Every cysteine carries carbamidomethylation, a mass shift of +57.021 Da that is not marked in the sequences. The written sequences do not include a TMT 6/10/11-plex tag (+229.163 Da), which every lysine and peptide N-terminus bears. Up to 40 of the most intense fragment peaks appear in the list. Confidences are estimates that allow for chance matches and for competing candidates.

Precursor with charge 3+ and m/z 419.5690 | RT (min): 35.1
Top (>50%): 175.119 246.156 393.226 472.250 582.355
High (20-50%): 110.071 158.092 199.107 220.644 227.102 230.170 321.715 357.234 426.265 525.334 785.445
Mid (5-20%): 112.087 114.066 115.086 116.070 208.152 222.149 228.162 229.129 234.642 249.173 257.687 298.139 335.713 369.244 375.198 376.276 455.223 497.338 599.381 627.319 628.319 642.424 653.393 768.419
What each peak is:
m/z 393.23: b6²⁺
m/z 246.16: y2
m/z 472.25: y4
m/z 175.12: y1
m/z 582.36: b4-NH3
m/z 158.09: y1-NH3
m/z 230.17: whole tag
m/z 426.27: b2-NH3
m/z 227.10: PE internal
m/z 525.33: b3-NH3
m/z 199.11: PE-CO internal
m/z 785.45: b6
m/z 112.09: Imm-R-NH3
m/z 229.13: y2-NH3
m/z 768.42: b6-NH3
m/z 455.22: y4-NH3
m/z 375.20: y3
m/z 298.14: PEA internal
m/z 653.39: b5-NH3
m/z 335.71: b5²⁺
m/z 599.38: b4
m/z 222.15: b2²⁺
Candidates, best first:
1) RGVGADPEAR (confidence 99%)
Chemical formula: C49[13C]4H90N17[15N]O17 | Calculated mass: 1255.6836 Da | Share of listed intensity explained: 72% | Bond coverage: 7 of 9 | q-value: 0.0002 | Organism: Homo sapiens | Residues the ladder does not order: R1-G2, V3-G4

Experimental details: The material is from Homo sapiens. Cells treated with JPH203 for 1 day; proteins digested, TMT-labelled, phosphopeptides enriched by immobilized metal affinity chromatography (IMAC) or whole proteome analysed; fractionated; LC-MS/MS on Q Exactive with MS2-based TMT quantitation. Experimental condition: strain: KKU-100; material: biliary tract cancer cells; extract: whole proteome. Digest: trypsin. Acquisition was done on Q Exactive.